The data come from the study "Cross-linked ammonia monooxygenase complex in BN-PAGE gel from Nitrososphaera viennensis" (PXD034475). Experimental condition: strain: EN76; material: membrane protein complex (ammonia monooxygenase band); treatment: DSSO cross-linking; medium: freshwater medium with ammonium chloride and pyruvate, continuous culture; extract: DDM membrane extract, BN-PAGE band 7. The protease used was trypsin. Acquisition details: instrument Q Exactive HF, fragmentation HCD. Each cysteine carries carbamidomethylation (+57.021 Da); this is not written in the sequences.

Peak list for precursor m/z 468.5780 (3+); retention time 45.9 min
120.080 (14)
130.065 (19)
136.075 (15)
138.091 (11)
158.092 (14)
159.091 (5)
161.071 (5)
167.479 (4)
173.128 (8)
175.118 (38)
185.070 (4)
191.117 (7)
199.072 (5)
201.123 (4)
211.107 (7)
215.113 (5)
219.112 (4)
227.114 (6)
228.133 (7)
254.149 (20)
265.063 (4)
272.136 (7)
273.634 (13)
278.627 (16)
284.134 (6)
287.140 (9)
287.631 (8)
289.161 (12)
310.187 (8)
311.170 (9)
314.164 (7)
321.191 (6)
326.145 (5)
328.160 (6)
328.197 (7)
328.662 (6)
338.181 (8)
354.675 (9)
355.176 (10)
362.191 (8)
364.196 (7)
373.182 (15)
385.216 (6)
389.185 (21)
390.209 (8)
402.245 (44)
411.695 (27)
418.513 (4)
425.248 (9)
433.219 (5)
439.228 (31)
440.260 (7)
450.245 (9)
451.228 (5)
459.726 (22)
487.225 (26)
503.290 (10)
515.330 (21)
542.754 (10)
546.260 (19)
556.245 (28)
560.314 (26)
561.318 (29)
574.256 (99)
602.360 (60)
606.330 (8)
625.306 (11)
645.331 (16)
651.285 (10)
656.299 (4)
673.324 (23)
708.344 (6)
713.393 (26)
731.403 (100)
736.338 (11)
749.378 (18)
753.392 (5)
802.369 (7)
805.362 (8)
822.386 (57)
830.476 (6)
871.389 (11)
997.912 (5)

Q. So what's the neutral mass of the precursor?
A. Using (m/z − 1.00728) × 3, the mass is 1402.712 Da.

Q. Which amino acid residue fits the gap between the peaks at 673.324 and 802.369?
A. A residue mass of 129.043, that of glutamate (E), matches the observed gap of 129.045.

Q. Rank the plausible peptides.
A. {"RSENSVESLLNR": "99%"}

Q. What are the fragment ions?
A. {"y_6": 731.40, "b_5": 574.26, "y_5": 602.36, "y_3": 402.25, "y_1": 175.12, "b_5-H2O": 556.25, "b_4": 487.23, "y_6-H2O": 713.39, "b_6": 673.32, "y_4": 515.33, "a_5": 546.26, "b_5-H2O^2": 278.63, "a_6": 645.33, "b_3": 373.18, "y_1-NH3": 158.09, "y_2": 289.16, "b_8-H2O": 871.39, "y_8-H2O^2": 450.25, "b_5^2": 287.63, "internal SL-CO": 173.13, "y_2-NH3": 272.14, "internal LN": 228.13, "b_7": 802.37, "y_7": 830.48, "b_6-H2O^2": 328.16, "b_2-NH3": 227.11, "y_3-NH3": 385.22, "b_6-NH3": 656.30, "internal SL": 201.12}